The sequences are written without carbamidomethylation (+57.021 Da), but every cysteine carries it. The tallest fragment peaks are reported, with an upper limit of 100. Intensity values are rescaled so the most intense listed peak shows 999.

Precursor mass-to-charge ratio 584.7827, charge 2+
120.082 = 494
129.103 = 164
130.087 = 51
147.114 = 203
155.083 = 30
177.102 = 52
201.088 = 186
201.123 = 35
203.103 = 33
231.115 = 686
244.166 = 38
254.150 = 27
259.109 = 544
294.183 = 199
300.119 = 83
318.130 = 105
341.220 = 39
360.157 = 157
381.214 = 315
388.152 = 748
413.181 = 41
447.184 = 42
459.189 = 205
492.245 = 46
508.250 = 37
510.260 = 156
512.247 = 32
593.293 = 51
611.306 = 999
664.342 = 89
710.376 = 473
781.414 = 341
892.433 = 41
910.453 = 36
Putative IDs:
  (pyro)-EFEAVTESFK - moderate
Observed mass: 1167.551 Da
Interpreted peaks: 120.082 (immonium F), 129.103 (y1-H2O), 130.087 (y1-NH3), 147.114 (y1), 201.088 (internal-EA), 201.123 (internal-VT), 231.115 (a2), 259.109 (b2), 294.183 (y2), 300.119 (internal-TES-H2O), 318.130 (internal-TES), 360.157 (a3), 381.214 (y3), 388.152 (b3), 459.189 (b4), 492.245 (y4-H2O), 510.260 (y4), 593.293 (y5-H2O), 611.306 (y5), 710.376 (y6), 781.414 (y7), 910.453 (y8)

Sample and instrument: In terms of species, the sample is from Arabidopsis thaliana. Protein cleavage by trypsin. The measurements were made on Q Exactive.